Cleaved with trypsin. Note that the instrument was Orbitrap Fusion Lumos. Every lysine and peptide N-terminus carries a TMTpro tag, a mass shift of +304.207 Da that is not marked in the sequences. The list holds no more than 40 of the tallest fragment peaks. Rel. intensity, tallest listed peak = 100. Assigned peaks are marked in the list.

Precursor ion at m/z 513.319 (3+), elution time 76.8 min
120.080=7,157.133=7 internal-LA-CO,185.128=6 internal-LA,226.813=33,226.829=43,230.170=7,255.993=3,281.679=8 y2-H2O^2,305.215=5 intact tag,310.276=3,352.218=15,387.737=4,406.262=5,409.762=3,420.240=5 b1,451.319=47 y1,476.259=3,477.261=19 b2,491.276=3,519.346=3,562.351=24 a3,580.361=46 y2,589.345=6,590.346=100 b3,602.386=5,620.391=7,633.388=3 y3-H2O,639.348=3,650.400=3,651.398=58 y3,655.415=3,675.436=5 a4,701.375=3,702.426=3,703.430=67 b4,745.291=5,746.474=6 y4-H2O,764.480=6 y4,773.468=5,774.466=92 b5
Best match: DGLLAIAEK
Est. probability: 99%
Elemental formula: C57[13C]14H122N12[15N]4O20 | Calculated mass: 1536.9372 Da | Residues whose order the peaks leave open: none